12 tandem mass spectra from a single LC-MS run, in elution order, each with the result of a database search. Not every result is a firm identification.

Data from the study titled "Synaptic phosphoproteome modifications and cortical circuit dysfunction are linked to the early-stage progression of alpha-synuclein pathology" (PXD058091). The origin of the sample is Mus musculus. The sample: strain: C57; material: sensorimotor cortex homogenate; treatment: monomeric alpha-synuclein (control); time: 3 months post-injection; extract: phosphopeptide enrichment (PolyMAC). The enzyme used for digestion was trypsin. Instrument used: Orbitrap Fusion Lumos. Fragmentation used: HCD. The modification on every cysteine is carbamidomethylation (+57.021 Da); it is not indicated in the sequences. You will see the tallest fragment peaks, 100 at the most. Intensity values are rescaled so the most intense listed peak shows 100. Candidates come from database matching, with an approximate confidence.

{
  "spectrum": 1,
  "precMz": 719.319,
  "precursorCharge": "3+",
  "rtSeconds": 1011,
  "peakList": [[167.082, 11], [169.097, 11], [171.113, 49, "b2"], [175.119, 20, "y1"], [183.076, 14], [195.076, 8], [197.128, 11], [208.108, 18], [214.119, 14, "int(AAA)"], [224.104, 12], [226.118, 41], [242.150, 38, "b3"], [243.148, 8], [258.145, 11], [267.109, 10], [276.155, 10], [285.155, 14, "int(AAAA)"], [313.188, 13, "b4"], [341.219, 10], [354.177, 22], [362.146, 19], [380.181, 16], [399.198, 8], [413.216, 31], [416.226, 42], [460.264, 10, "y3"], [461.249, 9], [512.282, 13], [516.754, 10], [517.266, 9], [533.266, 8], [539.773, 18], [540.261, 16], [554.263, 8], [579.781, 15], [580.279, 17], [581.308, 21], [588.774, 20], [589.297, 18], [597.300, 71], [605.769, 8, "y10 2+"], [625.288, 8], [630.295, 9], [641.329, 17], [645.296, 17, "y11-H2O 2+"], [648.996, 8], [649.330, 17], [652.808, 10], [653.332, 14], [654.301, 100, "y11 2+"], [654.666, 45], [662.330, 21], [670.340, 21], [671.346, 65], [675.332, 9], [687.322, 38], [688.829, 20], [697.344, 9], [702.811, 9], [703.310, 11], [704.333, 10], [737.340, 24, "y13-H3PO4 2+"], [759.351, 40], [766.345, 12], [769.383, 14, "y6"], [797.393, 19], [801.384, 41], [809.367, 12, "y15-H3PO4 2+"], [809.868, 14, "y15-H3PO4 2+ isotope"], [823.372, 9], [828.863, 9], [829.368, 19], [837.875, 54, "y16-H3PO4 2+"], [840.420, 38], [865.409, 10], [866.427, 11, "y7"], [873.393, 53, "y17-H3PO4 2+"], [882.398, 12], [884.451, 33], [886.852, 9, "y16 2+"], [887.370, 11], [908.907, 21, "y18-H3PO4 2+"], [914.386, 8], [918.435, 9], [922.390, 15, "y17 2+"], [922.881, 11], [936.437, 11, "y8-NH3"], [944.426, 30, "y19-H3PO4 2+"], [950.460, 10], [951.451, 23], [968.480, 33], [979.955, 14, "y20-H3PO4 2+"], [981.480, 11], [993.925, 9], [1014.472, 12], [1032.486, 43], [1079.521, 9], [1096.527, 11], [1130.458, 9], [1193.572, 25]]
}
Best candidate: VAAAAGSGPS[Phospho]PPCSPGHDRER 0.90 or VAAAAGS[Phospho]GPSPPCSPGHDRER 0.05
Measured neutral mass: 2154.935 Da

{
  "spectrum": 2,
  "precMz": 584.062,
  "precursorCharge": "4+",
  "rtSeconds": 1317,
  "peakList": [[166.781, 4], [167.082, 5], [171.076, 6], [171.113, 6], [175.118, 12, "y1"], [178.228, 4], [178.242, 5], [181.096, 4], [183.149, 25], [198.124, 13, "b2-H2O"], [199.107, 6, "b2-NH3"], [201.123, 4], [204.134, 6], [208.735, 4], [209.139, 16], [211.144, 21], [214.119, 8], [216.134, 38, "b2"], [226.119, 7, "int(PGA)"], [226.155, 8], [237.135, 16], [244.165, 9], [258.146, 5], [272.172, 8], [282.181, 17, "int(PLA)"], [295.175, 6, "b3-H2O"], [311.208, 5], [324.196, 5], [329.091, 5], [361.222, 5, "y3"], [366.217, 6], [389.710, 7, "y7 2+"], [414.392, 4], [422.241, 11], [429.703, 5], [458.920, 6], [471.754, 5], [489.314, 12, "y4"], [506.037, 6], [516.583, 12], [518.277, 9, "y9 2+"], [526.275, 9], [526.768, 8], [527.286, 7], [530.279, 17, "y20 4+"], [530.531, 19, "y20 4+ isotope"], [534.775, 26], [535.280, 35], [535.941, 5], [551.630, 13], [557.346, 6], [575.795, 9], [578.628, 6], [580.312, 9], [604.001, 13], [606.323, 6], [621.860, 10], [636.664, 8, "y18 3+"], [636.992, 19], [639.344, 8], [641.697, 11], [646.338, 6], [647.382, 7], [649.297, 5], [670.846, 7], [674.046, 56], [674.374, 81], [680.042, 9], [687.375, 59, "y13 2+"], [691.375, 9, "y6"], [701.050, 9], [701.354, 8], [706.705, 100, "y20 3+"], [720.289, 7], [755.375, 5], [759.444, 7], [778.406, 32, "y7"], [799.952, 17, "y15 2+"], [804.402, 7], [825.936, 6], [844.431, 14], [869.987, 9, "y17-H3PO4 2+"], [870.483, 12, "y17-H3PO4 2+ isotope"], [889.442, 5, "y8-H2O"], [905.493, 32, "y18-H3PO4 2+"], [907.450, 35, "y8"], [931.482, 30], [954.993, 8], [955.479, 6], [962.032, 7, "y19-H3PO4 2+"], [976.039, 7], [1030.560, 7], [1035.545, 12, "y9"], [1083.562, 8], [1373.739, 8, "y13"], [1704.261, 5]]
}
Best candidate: SKPLAAS[Phospho]PKPGALKESSDKVSR 0.99
Measured neutral mass: 2332.219 Da

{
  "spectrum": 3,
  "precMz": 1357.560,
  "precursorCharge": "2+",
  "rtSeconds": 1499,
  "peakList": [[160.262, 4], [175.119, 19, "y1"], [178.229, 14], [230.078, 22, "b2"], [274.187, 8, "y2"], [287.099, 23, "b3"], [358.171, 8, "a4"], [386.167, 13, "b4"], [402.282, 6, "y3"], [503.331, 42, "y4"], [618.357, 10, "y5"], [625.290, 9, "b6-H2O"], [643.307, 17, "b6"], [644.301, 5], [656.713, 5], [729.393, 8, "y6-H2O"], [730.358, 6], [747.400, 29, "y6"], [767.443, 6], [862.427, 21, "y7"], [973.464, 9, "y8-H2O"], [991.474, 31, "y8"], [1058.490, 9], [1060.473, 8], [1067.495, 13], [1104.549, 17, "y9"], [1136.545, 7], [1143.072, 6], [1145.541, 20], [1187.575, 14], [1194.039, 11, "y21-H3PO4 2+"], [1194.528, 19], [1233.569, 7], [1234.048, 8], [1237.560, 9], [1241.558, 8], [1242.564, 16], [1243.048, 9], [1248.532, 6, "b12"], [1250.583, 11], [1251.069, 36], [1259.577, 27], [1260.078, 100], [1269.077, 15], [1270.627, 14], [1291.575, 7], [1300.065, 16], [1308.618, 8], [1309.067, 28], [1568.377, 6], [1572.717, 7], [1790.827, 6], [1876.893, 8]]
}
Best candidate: NDGVKESSESTNT[Phospho]T[Phospho]IEDEDTKVR 0.15 or NDGVKES[Phospho]SESTNTT[Phospho]IEDEDTKVR 0.10 or NDGVKESS[Phospho]ESTNTT[Phospho]IEDEDTKVR 0.10 or NDGVKESSES[Phospho]TNTT[Phospho]IEDEDTKVR 0.10 or something unlisted 0.55
Measured neutral mass: 2713.105 Da

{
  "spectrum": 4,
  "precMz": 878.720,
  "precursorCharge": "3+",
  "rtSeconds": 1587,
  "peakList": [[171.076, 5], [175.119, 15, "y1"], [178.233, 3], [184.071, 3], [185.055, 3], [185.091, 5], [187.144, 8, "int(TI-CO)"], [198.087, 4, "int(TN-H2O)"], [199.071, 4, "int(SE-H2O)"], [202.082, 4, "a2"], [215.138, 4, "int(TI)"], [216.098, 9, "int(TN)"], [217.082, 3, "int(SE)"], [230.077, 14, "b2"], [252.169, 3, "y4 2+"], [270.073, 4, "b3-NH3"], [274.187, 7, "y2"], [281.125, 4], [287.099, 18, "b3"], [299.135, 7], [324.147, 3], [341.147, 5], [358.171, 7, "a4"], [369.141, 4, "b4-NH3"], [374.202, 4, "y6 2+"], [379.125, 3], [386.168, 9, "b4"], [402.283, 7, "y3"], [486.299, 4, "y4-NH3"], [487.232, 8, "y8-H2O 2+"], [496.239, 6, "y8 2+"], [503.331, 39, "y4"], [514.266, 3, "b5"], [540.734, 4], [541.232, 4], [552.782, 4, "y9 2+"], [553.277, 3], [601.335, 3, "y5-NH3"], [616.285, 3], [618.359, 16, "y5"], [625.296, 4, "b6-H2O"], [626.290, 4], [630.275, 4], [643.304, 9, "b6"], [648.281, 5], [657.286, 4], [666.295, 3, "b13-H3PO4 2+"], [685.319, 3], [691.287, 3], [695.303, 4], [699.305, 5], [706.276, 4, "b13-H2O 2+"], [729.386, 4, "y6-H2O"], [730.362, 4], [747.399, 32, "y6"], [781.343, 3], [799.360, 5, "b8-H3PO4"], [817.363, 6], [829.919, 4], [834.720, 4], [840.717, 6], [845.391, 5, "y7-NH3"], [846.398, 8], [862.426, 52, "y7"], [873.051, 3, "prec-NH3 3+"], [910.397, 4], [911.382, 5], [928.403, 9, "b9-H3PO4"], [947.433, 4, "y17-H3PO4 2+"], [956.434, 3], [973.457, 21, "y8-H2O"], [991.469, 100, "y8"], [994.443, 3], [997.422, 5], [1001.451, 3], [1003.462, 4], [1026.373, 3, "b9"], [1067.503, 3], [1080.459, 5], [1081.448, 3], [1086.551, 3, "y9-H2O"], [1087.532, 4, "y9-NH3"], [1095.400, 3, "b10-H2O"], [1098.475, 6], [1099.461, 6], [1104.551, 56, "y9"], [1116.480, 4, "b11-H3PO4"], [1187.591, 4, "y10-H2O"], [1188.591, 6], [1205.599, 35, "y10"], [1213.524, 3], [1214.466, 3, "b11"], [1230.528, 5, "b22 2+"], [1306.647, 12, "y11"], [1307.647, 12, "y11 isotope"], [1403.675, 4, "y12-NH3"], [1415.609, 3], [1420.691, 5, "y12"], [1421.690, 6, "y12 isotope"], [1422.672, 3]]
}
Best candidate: NDGVKES[Phospho]SESTNTTIEDEDTKVR 0.50 or NDGVKESS[Phospho]ESTNTTIEDEDTKVR 0.40 or NDGVKESSES[Phospho]TNTTIEDEDTKVR 0.05
Measured neutral mass: 2633.138 Da

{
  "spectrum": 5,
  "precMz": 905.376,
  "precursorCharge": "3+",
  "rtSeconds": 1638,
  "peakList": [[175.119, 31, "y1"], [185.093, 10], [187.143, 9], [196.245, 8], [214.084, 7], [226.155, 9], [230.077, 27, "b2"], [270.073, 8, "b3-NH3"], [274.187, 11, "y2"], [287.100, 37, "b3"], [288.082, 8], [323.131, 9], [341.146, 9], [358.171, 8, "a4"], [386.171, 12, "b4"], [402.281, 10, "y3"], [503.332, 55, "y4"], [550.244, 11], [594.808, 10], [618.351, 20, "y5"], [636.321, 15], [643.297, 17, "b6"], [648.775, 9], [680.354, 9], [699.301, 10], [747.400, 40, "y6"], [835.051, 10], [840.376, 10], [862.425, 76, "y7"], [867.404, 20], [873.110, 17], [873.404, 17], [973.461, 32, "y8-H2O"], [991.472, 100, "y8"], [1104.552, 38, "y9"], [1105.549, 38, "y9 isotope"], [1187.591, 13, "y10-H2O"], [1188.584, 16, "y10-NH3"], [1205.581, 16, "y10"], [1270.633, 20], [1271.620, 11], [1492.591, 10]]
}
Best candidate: NDGVKESS[Phospho]ES[Phospho]TNTTIEDEDTKVR 0.15 or NDGVKES[Phospho]S[Phospho]ESTNTTIEDEDTKVR 0.15 or NDGVKES[Phospho]SES[Phospho]TNTTIEDEDTKVR 0.15 or NDGVKESSES[Phospho]T[Phospho]NTTIEDEDTKVR 0.10 or something unlisted 0.45
Measured neutral mass: 2713.106 Da

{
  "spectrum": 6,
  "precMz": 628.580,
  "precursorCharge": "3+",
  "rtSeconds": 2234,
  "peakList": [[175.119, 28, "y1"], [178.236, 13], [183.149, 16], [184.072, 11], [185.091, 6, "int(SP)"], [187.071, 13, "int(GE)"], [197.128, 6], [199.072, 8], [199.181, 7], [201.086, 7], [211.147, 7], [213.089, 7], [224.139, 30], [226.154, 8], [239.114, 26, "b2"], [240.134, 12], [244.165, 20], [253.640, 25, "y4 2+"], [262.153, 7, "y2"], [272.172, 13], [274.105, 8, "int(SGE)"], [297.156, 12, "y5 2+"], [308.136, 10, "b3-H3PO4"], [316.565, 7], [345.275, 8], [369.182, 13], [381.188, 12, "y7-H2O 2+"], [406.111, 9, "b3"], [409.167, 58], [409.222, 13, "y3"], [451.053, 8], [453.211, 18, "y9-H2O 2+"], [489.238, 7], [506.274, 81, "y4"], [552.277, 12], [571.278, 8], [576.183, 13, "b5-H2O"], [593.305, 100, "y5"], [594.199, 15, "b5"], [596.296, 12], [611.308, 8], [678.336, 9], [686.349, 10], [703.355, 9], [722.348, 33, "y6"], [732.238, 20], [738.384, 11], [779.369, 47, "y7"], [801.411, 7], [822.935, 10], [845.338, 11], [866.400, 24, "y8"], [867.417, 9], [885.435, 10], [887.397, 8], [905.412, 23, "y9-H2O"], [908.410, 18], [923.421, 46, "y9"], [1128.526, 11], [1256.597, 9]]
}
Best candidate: THS[Phospho]TSS[Phospho]SIGSGESPFSR 0.25 or THS[Phospho]TS[Phospho]SSIGSGESPFSR 0.20 or THS[Phospho]TSSS[Phospho]IGSGESPFSR 0.20 or THS[Phospho]T[Phospho]SSSIGSGESPFSR 0.20
Measured neutral mass: 1882.718 Da

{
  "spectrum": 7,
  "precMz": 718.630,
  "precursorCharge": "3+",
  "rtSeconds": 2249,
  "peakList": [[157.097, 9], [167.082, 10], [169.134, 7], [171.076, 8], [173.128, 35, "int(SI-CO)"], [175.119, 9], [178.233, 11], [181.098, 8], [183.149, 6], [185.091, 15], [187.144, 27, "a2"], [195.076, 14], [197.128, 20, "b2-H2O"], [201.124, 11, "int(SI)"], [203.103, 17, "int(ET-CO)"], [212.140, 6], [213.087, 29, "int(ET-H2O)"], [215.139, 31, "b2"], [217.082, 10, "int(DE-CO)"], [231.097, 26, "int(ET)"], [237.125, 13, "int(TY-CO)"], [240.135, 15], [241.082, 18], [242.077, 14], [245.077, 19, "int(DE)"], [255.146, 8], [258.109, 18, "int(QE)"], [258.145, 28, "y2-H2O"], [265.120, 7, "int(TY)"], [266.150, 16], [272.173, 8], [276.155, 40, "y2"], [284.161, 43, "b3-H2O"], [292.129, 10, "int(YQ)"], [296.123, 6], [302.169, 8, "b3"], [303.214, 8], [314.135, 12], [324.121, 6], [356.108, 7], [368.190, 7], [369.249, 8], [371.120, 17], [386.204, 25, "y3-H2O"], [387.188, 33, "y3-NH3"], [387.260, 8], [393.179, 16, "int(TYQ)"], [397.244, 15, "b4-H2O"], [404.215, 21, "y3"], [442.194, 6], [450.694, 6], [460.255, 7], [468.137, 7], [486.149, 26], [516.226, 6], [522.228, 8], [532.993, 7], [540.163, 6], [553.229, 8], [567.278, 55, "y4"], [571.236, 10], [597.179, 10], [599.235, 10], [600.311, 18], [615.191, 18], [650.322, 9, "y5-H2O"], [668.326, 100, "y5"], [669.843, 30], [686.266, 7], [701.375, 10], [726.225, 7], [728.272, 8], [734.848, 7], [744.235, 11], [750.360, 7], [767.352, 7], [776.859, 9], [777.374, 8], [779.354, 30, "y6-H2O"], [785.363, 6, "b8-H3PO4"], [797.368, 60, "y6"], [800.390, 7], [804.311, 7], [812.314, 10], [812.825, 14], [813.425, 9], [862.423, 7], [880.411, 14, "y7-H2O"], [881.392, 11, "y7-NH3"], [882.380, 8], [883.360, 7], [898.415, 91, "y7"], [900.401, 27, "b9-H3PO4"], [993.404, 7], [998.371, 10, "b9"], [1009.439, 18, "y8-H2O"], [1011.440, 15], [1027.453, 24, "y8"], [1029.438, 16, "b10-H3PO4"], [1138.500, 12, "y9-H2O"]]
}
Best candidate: LTSIGS[Phospho]DEDEETETYQEK 0.70 or LTS[Phospho]IGSDEDEETETYQEK 0.25
Measured neutral mass: 2152.868 Da

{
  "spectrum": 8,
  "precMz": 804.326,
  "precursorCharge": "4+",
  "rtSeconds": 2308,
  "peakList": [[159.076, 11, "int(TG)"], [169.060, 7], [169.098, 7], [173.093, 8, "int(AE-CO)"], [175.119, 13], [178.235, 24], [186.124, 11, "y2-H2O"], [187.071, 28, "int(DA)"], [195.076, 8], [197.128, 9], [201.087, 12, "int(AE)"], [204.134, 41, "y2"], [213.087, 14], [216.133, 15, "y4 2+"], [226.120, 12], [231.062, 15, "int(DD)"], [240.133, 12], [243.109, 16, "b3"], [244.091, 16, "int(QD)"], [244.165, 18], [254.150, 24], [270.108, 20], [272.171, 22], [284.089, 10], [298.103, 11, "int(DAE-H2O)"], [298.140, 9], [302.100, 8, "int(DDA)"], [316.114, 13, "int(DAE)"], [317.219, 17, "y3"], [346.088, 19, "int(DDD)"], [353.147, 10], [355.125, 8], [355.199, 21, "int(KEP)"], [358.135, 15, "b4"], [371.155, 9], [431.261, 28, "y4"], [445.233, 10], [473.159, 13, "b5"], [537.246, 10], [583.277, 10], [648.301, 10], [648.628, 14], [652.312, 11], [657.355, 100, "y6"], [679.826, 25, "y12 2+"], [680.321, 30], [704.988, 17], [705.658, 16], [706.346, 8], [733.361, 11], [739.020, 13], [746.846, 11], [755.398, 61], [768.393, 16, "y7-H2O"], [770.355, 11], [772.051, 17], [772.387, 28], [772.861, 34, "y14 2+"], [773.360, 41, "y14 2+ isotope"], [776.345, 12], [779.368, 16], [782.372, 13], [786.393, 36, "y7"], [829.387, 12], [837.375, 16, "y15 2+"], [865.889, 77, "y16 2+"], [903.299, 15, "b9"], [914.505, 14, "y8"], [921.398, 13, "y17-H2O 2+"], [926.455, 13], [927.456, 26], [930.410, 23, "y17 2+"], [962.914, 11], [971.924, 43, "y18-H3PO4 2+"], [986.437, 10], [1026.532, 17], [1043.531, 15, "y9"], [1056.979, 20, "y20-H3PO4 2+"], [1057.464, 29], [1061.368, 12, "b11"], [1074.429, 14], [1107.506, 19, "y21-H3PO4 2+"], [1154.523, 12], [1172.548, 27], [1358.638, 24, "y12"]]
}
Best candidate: GGQDDDDAETGLT[Phospho]EGEGEGEEEKEPENLGK 0.95
Measured neutral mass: 3213.275 Da

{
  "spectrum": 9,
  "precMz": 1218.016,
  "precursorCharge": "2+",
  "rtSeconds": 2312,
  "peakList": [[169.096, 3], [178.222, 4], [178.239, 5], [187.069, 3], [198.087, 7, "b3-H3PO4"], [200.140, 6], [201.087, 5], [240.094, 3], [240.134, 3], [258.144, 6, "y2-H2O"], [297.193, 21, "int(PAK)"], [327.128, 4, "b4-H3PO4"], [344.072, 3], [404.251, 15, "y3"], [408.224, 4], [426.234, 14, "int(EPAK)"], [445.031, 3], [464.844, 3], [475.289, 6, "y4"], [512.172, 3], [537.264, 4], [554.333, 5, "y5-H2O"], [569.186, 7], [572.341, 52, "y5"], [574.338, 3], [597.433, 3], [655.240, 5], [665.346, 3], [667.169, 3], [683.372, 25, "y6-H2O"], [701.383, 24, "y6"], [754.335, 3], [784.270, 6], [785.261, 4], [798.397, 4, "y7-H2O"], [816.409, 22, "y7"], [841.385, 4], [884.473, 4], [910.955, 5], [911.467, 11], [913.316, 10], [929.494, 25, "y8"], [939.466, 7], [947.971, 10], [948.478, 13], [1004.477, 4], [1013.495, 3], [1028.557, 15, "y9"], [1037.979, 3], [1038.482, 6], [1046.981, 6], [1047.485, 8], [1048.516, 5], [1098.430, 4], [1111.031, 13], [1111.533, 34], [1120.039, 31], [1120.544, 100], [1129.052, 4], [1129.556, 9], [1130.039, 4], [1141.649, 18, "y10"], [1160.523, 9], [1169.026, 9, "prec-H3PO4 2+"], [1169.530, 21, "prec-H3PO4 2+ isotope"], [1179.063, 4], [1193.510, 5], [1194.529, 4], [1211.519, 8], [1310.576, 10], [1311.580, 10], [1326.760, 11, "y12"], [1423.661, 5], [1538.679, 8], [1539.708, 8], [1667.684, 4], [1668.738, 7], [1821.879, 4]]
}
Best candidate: GS[Phospho]AEGSS[Phospho]DEEGKLVIDEPAKEK 0.55 or GS[Phospho]AEGS[Phospho]SDEEGKLVIDEPAKEK 0.25 or GSAEGS[Phospho]S[Phospho]DEEGKLVIDEPAKEK 0.20
Measured neutral mass: 2434.017 Da

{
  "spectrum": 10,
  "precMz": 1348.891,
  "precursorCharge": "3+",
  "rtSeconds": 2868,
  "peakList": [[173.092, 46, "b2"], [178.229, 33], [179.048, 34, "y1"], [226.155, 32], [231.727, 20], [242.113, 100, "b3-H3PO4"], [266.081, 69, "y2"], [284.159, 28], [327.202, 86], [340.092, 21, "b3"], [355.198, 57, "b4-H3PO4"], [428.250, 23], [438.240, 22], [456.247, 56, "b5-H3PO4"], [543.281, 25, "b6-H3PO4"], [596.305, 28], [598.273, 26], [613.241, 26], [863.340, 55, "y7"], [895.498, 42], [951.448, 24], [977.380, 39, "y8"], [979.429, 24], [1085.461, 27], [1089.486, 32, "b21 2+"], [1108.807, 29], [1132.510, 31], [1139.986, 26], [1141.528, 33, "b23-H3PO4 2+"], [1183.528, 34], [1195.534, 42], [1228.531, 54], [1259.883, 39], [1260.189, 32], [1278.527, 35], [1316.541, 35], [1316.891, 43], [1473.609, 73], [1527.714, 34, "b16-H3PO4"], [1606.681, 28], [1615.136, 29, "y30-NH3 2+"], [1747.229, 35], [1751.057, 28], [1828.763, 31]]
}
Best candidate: TAS[Phospho]LTSASSVDGSRPQPCAHSDSSEGMGQVNHTMEVSC 0.75 or T[Phospho]ASLTSASSVDGSRPQPCAHSDSSEGMGQVNHTMEVSC 0.05 or something unlisted 0.20
Measured neutral mass: 4043.651 Da

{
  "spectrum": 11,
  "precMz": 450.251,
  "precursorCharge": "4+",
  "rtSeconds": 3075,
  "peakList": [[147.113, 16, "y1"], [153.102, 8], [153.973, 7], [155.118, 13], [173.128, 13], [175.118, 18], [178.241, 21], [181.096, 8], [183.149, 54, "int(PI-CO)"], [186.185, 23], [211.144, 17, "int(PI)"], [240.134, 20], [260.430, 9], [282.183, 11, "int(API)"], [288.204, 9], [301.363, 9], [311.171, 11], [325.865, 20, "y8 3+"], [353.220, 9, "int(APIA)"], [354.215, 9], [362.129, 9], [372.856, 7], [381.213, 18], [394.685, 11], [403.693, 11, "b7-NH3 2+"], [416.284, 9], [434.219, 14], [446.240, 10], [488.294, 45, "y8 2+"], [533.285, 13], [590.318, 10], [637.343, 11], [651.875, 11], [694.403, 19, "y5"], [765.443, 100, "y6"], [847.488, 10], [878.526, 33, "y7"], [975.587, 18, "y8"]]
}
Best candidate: KS[Phospho]SIQKAPIAFRPFK 0.55 or KSS[Phospho]IQKAPIAFRPFK 0.35
Measured neutral mass: 1796.975 Da

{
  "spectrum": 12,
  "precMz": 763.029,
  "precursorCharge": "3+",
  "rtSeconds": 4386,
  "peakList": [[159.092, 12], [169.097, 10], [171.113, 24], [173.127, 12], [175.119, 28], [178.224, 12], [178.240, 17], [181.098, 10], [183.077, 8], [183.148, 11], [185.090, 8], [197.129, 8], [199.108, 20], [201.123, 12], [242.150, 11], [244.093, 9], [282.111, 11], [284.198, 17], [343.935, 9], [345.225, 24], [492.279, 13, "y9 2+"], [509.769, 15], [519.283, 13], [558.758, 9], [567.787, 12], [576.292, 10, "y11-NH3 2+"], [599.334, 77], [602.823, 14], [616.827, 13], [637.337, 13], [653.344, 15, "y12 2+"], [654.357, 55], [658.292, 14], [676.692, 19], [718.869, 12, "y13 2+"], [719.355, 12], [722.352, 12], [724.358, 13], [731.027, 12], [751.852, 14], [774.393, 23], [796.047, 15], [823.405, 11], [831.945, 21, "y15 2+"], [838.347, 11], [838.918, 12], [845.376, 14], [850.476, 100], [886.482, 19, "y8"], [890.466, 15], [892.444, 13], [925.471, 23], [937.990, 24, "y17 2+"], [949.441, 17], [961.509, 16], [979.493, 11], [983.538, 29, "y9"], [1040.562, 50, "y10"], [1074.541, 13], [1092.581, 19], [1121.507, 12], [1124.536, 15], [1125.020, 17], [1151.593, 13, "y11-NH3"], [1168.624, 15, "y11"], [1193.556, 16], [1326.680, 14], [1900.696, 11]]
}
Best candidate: GSTS[Phospho]PDLLMHQGPPDTAEIIK 0.70 or GS[Phospho]TSPDLLMHQGPPDTAEIIK 0.10 or GST[Phospho]SPDLLMHQGPPDTAEIIK 0.05
Measured neutral mass: 2286.065 Da